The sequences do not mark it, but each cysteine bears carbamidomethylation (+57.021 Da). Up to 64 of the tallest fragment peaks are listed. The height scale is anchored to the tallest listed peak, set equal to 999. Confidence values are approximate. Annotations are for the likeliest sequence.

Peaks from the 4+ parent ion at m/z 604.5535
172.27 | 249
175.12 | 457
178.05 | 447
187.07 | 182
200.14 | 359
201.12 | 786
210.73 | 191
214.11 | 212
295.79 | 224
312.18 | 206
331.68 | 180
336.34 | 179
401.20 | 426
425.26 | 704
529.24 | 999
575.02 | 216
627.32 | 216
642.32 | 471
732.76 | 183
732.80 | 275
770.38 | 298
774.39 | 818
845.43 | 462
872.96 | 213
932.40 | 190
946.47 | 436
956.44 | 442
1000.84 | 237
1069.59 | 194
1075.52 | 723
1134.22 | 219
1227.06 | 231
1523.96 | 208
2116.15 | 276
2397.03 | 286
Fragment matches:
175.12: y1
187.07: internal AD
312.18: y2
401.20: internal ADLT
425.26: y3
529.24: b4
627.32: y5
642.32: b5
770.38: b6
774.39: y6
845.43: y7
946.47: y8
956.44: b8
1075.52: y9
Possible sequences:
#1 ERDQLQADLTAVETAFSDLHR [99%]
Modified residues: none; Chemical formula: C102H163N31O37; Monoisotopic mass: 2414.1826 Da; Error: +0.9 ppm; Bonds covered: 12 of 20; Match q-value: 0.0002; Observed mass: 2414.185 Da; Order taken from the database: E1-Q4, A7-D8, L9-V12, S17-D18

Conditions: Proteins were subjected to digestion with trypsin. Spectrometer: Q Exactive.